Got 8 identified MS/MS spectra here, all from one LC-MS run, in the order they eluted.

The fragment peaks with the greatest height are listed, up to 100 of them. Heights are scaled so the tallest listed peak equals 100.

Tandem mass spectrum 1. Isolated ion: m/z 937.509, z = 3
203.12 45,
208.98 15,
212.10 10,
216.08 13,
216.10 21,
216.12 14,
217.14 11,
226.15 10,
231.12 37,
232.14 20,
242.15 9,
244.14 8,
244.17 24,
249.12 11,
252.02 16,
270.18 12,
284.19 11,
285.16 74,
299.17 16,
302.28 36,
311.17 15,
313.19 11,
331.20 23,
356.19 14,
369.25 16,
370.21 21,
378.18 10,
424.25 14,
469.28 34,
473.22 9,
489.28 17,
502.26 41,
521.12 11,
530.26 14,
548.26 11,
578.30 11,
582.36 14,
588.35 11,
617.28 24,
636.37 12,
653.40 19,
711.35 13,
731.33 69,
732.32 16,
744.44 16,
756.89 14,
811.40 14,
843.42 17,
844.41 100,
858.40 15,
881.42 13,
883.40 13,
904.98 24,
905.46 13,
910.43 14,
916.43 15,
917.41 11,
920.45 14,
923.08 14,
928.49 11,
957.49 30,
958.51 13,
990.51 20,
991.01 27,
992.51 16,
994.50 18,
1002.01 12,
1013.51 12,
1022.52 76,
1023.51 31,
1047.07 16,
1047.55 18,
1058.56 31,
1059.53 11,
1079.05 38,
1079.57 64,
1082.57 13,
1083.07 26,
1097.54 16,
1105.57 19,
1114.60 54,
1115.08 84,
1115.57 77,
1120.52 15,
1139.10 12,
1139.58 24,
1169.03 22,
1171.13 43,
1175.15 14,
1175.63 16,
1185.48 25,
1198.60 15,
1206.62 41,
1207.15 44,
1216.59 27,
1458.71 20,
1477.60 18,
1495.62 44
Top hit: VGQLALAIGNPFGLDHTLTM(ox)GVVSGLGR with an M+1 precursor
ID confidence: highly likely
PTMs: oxidation on M20
Theoretical neutral mass: 2808.4956 Da
Bond coverage: 12 of 27
Protein: Serine type protease, similar to Protease Do-like 1, chloroplast (Esi_0142_0050, D7FK95)
Location: 182-209
Residues whose order the peaks leave open: V1-Q3, G9-L14, D15-L18, T19-M20, G21-V22, S24-L26, G27-R28
Labelled peaks:
y2+ 232.14
y5+ 489.28
y6+ 588.35
y8+ 744.44
y10+ 992.51
y14+ 1458.71
y20++ 1022.52
y21++ 1079.05
y22++ 1114.60
y23++ 1171.13
y24++ 1206.62
b3+ 285.16
b5+ 469.28
b6+ 582.36
b7+ 653.40
y18-NH3++ 928.49
y20-CH4SO++ 990.51
y20-H2O++ 1013.51
y22-CH4SO++ 1082.57
y22-H2O++ 1105.57
b7-NH3+ 636.37
internal AIG 242.15
internal GQL 299.17
internal QLA 313.19
internal AIGN 356.19
internal LALA 369.25
internal GQLA 370.21
internal PFGLD 530.26
y20-CH4SO++ 13C 991.01
y22-CH4SO++ 13C 1083.07

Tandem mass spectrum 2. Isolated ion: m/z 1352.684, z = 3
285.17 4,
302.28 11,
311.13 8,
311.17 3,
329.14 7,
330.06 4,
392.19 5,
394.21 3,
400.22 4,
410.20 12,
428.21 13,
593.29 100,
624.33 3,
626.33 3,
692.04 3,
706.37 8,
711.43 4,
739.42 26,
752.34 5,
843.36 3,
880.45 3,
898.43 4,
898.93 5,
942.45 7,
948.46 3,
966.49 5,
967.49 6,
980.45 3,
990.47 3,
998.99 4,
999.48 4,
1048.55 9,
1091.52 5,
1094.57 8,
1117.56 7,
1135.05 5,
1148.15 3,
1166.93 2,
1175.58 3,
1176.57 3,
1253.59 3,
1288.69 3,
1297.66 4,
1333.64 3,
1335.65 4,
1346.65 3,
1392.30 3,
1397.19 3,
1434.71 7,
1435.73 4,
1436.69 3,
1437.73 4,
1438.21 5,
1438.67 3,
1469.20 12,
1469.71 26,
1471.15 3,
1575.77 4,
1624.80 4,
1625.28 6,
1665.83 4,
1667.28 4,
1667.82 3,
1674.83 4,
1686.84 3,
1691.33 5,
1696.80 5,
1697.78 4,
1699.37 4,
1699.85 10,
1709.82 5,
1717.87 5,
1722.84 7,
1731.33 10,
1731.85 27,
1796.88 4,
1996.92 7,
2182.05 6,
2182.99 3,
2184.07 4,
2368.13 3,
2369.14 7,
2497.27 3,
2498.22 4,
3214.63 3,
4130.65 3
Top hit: AGRPPFIPPDATVDM(ox)DVSLWSVKPAGTDPNVTLPGSSVF with an M+2 precursor
ID confidence: highly likely
PTMs: oxidation on M15
Theoretical neutral mass: 4053.0194 Da
Bond coverage: 14 of 38
Protein: peptidylprolyl isomerase (FKB9, D8LJL8)
Location: 173-211
Residues whose order the peaks leave open: A1-R3, P4-F6, P8-D10, A11-D14, M15-D16, S18-W20, K23-G26, T27-D28, P29-T32, P34-F39
Labelled peaks:
y6+ 593.29
y7+ 706.37
y11+ 1117.56
y13+ 1333.64
y17+ 1686.84
b3+ 285.17
b6+ 626.33
b7+ 739.42
b10+ 1048.55
b14+ 1434.71
b16+ 1696.80
b17++ 898.43
b20+ 2182.05
b20++ 1091.52
b21++ 1135.05
b22+ 2368.13
b28++ 1469.20
b32++ 1674.83
b33++ 1731.33
b17-CH4SO+ 1731.85
b22-H2O++ 1175.58
b32-H2O++ 1665.83
b33-NH3++ 1722.84
internal PNV 311.17
internal PGSS 329.14
b17++ 13C 898.93
b28++ 13C 1469.71
b22+ 13C 2369.14

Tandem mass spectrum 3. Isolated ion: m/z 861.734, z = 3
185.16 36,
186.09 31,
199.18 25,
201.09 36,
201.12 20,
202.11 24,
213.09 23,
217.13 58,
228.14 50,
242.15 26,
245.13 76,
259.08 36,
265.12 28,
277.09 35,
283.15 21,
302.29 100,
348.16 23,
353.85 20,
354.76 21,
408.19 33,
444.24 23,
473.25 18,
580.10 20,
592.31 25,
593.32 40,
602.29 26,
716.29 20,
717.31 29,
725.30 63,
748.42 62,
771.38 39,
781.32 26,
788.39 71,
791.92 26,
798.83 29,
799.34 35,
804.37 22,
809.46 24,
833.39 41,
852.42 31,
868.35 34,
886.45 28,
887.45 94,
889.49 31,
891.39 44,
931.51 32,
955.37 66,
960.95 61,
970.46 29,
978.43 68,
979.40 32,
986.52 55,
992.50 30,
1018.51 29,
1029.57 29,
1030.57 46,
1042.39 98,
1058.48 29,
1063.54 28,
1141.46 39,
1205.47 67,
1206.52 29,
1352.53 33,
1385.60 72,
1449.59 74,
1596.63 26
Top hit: VQFDLGQVVFPFYSSSDEQSM(ox)R with an M+1 precursor
ID confidence: almost certain
PTMs: oxidation on M21
Theoretical neutral mass: 2581.1795 Da
Bond coverage: 11 of 21
Protein: NADH dehydrogenase (Ubiquinone) (NDA, D7FUY2)
Location: 81-102
Residues whose order the peaks leave open: V1-Q2, F3-Q7, D17-R22
Labelled peaks:
y6+ 781.32
y7+ 868.35
y8+ 955.37
y9+ 1042.39
y10+ 1205.47
y11+ 1352.53
y12+ 1449.59
y12++ 725.30
y13+ 1596.63
y13++ 798.83
b2+ 228.14
b7+ 788.39
b8+ 887.45
b9+ 986.52
y5-CH4SO+ 602.29
y6-CH4SO+ 717.31
y12-H2O++ 716.29
b7-NH3+ 771.38

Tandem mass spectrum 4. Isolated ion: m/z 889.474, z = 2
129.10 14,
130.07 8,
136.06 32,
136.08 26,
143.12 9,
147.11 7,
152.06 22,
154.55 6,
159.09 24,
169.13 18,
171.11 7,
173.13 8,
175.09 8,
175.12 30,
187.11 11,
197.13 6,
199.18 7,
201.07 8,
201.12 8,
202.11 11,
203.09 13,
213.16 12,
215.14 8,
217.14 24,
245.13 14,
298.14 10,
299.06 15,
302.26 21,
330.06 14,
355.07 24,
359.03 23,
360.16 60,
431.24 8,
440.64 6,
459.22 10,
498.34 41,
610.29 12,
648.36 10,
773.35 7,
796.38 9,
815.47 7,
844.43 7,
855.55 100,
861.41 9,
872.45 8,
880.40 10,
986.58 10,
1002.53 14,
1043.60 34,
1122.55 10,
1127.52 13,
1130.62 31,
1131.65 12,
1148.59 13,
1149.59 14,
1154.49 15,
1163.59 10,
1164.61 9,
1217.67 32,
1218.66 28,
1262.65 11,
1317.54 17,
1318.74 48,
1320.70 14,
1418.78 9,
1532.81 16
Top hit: IMDVTSSGMPFLPLLR with an M+1 precursor
ID confidence: almost certain
PTMs: none
Theoretical neutral mass: 1775.9314 Da
Bond coverage: 10 of 15
Protein: RxLR effector candidate protein (Esi_0007_0147, D8LRS8)
Location: 284-299
Residues whose order the peaks leave open: I1-M2, P10-L12, P13-L15
Labelled peaks:
y1+ 175.12
y4+ 498.34
y7+ 855.55
y8+ 986.58
y9+ 1043.60
y10+ 1130.62
y11+ 1217.67
y12+ 1318.74
y14+ 1532.81
b2+ 245.13
b3+ 360.16
b4+ 459.22
b8-H2O+ 773.35
a2+ 217.14
internal VT-CO 173.13
internal VT 201.12

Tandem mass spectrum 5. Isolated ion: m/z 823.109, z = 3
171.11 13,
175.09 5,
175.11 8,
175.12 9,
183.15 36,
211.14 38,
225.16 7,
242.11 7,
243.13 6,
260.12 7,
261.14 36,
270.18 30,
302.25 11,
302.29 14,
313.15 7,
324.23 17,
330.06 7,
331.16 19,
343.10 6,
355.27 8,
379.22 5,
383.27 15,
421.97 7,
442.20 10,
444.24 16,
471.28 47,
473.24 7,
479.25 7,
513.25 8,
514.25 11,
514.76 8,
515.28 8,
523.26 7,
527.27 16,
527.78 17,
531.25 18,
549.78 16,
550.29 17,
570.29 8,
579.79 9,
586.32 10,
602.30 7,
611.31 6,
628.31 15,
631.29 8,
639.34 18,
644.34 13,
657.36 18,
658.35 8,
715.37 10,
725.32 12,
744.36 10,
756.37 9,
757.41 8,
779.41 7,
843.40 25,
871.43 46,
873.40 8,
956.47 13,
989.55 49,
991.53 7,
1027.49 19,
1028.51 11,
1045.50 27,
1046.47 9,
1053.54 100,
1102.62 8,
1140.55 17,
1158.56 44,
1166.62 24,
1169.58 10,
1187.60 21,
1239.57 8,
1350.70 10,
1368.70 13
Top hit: TTGAIAAAPFGSAAILPISWM(ox)YIK with an M+1 precursor
ID confidence: almost certain
PTMs: oxidation on M21
Theoretical neutral mass: 2465.3029 Da
Bond coverage: 12 of 23
Protein: Glycine cleavage system P protein (Esi_0221_0023, D7FRW0)
Location: 783-806
Residues whose order the peaks leave open: T1-G3, P9-A14, P17-I18, M21-K24
Labelled peaks:
y4+ 570.29
y5+ 756.37
y6+ 843.40
y8+ 1053.54
y8++ 527.27
y9+ 1166.62
b3+ 260.12
b4+ 331.16
b5+ 444.24
b6+ 515.28
b7+ 586.32
b8+ 657.36
b14+ 1187.60
y6-CH4SO+ 779.41
y8-CH4SO+ 989.55
b3-H2O+ 242.11
b4-H2O+ 313.15
b8-H2O+ 639.34
b14-H2O+ 1169.58
a2+ 175.11
internal ILP 324.23
internal PFGSAA 531.25
internal PISWM(ox) 631.29
y8++ 13C 527.78

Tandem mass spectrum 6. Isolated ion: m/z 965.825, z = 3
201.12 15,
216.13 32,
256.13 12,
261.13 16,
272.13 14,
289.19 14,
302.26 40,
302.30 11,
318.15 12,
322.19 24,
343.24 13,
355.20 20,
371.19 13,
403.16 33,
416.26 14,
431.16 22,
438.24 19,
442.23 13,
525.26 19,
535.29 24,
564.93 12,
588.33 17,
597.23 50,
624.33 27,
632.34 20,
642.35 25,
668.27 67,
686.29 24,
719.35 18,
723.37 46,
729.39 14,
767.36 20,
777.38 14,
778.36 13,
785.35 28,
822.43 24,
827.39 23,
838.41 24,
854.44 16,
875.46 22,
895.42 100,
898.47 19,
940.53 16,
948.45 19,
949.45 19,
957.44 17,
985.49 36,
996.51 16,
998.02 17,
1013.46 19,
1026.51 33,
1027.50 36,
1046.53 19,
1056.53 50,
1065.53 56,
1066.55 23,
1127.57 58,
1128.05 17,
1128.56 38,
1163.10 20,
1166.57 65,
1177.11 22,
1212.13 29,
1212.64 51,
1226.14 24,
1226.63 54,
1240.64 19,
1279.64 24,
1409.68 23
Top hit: VGVDVATPVTGPEADVM(ox)LAAYYAAEVAAK with an M+1 precursor
ID confidence: highly likely
PTMs: oxidation on M17
Theoretical neutral mass: 2893.4419 Da
Bond coverage: 9 of 28
Protein: Peptidase M24 domain-containing protein (Esi_0297_0001, D7FVN0)
Location: 147-175
Residues whose order the peaks leave open: V1-D4, V5-T7, P8-M17, Y22-A23, A24-V26, A27-K29
Labelled peaks:
y3+ 289.19
y6+ 588.33
y8+ 822.43
y9+ 985.49
y10+ 1056.53
y11+ 1127.57
y12+ 1240.64
b4+ 371.19
b7+ 642.35
y2-NH3+ 201.12
b7-H2O+ 624.33

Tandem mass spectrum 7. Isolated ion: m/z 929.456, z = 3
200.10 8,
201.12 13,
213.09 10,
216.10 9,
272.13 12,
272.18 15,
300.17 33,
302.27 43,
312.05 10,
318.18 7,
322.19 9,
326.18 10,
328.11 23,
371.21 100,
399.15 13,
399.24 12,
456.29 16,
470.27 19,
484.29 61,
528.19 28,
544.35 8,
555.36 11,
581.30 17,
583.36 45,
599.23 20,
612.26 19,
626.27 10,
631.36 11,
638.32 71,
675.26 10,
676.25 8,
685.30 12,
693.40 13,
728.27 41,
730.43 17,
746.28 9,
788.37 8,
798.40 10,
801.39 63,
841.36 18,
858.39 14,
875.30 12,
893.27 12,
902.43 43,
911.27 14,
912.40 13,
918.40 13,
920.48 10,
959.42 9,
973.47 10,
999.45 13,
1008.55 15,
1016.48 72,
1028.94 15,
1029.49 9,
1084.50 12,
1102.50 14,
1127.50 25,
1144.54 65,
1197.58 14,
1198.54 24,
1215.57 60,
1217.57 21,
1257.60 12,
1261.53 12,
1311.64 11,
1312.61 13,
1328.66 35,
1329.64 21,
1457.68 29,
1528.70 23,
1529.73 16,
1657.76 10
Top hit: ALWLVFPDDAEAELAQNTYGGTTFR with an M+1 precursor
ID confidence: almost certain
PTMs: none
Theoretical neutral mass: 2784.3395 Da
Bond coverage: 16 of 24
Protein: DUF1995 domain-containing protein (Esi_0088_0071, D7G8C6)
Location: 143-167
Residues whose order the peaks leave open: A1-W3, P7-A10, G21-T23, F24-R25
Labelled peaks:
y2+ 322.19
y5+ 581.30
y6+ 638.32
y7+ 801.39
y8+ 902.43
y9+ 1016.48
y10+ 1144.54
y11+ 1215.57
y15+ 1657.76
b3+ 371.21
b4+ 484.29
b5+ 583.36
b6+ 730.43
b11+ 1257.60
b12+ 1328.66
b13+ 1457.68
y9-NH3+ 999.45
y10-NH3+ 1127.50
y11-H2O+ 1197.58
y11-NH3+ 1198.54
y12-NH3+ 1311.64
a4+ 456.29
a5+ 555.36
internal AQ 200.10
internal PD 213.09
internal NT 216.10
internal AEA 272.13
internal LW 300.17
internal PDD 328.11
internal PDDA 399.15
internal WLV 399.24
internal PDDAE 528.19
internal PDDAEA 599.23

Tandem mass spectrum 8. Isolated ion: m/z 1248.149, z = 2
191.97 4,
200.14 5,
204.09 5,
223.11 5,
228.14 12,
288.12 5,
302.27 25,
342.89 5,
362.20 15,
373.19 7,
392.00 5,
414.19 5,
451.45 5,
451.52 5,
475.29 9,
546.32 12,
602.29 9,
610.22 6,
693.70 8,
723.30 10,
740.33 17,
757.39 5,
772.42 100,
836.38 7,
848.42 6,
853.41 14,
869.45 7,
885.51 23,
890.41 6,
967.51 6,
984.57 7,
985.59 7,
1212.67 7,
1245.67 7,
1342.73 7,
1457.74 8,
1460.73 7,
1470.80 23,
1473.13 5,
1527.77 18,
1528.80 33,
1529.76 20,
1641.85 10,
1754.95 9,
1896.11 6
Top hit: INFDSYLIADEDLVIPEALGTGK with an M+2 precursor
ID confidence: almost certain
PTMs: none
Theoretical neutral mass: 2492.2686 Da
Bond coverage: 11 of 22
Protein: cytochrome-c oxidase (cox2, A0A5K1KEN7)
Location: 1161-1183
Residues whose order the peaks leave open: I1-N2, F3-Y6, A9-E11, D12-L13, P16-E17, G20-K23
Labelled peaks:
y4+ 362.20
y5+ 475.29
y6+ 546.32
y8+ 772.42
y9+ 885.51
y10+ 984.57
y12+ 1212.67
y15+ 1527.77
b2+ 228.14
b6+ 740.33
b7+ 853.41
b6-NH3+ 723.30
b7-NH3+ 836.38
a2+ 200.14

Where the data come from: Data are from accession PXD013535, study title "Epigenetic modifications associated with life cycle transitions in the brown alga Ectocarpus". Species: Ectocarpus siliculosus. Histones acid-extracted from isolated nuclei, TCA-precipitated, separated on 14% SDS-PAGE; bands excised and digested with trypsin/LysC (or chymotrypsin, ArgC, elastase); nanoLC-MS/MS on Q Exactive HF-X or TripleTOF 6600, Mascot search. The digest was prepared with trypsin. Instrument: Q Exactive HF-X (fragmentation by HCD).